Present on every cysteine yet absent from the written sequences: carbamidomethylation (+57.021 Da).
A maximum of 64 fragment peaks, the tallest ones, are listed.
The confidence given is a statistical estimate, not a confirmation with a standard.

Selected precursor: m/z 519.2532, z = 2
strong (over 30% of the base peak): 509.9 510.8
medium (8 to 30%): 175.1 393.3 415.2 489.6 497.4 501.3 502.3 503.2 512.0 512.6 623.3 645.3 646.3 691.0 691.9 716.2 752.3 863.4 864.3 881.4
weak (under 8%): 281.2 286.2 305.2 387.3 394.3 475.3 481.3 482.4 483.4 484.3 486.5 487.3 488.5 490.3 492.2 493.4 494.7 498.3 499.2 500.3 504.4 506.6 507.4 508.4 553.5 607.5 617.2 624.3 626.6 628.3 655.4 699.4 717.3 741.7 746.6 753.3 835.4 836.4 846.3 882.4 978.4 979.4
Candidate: REETEAFR, probability 99%
Molecular formula: C43H68N14O16 | Calculated mass: 1036.4938 Da | Intensity explained: 41% | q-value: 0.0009 | Order taken from the database: T4-E5
Labelled peaks: 175.1: y1, 393.3: y3, 623.3: y5, 752.3: y6, 881.4: y7, 286.2: b2, 415.2: b3, 645.3: b5, 716.2: b6, 863.4: b7, 305.2: y2-NH3, 628.3: b5-NH3, 699.4: b6-NH3, 846.3: b7-NH3, 387.3: a3, 617.2: a5, 835.4: a7, 509.9: p-H2O²⁺, 394.3: y3+i, 624.3: y5+i, 646.3: b5+i, 717.3: b6+i, 753.3: y6+i, 882.4: y7+i

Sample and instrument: In terms of species, the sample is from Magallana gigas. Sample conditions: material: gill mitochondria; extract: phosphoprotein-enriched mitochondrial proteins. Digestion was done with trypsin. The fragment scans are low resolution (about ±0.5 m/z).